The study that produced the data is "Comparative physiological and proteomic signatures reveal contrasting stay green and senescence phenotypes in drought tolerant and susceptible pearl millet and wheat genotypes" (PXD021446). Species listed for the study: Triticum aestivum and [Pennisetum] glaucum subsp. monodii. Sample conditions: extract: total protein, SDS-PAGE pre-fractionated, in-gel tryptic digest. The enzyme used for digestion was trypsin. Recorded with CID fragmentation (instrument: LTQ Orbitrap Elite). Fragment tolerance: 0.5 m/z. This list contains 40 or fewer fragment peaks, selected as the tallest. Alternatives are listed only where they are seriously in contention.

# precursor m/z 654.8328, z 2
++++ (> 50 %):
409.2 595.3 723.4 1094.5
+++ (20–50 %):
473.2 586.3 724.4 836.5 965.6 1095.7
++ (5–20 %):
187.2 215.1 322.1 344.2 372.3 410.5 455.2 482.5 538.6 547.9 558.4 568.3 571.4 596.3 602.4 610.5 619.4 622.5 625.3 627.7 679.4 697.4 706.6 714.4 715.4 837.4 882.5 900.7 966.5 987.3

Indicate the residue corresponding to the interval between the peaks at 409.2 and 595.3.
Measured gap 186.1 versus residue mass 186.1: a match to tryptophan (W).

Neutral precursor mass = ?
1307.651 Da, from (m/z − 1.00728) × 2.

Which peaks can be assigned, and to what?
187.2 [a2] | 215.1 [b2] | 322.1 [y2] | 344.2 [b3] | 409.2 [y3] | 455.2 [b4-H2O] | 473.2 [b4] | 547.9 [y8 2+] | 568.3 [b5-H2O] | 586.3 [b5] | 595.3 [y4] | 596.3 [y4 13C] | 697.4 [b6-NH3] | 714.4 [b6] | 715.4 [b6 13C] | 723.4 [y5] | 724.4 [y5 13C] | 836.5 [y6] | 837.4 [y6 13C] | 882.5 [b7-H2O] | 965.6 [y7] | 966.5 [y7 13C] | 987.3 [b8] | 1094.5 [y8]

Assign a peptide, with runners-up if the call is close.
TLEEIQWSFR - 99%

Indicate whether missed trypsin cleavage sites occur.
None present.

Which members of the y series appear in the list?
y2, y3, y4, y5, y6, y7 and y8.

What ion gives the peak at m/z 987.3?
The ion at m/z 987.3 is b8, corresponding to the first 8 residues (TLEEIQWS), charge 1+.

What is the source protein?
Major facilitator superfamily (MFS) profile domain-containing protein (LOC123093710, A0A3B6IYK1, Triticum aestivum), residues 542 to 551; the same sequence is also encoded elsewhere (other genes: 16).